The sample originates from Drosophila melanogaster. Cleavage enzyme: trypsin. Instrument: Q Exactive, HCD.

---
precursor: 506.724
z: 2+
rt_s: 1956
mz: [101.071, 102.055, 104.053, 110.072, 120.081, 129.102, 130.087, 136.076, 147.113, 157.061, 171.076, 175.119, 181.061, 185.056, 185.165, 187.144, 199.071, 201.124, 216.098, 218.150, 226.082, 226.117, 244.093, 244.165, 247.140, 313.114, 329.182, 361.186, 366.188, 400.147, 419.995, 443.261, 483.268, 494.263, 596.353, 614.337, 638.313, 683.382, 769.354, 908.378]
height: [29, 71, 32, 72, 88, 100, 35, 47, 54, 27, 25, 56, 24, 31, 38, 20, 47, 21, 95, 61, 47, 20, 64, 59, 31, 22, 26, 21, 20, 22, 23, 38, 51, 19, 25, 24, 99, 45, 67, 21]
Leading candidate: NEMGSFEAK
Confidence in the match: 99%
Mods: none
Calculated mass: 1011.4331 Da
Explained intensity: 51%
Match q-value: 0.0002
Organism: Drosophila melanogaster
Neutral mass: 1011.433 Da
Order not fixed by the main ion series: N1-E2, G4-S5, F6-E7
Interpreted peaks: 102.055 [Imm-E] | 104.053 [Imm-M] | 120.081 [Imm-F] | 129.102 [y1-H2O] | 130.087 [y1-NH3] | 147.113 [y1] | 201.124 [y2-NH3] | 216.098 [a2] | 218.150 [y2] | 226.082 [b2-H2O] | 244.093 [b2] | 329.182 [y3-H2O] | 494.263 [y4] | 638.313 [y6] | 769.354 [y7]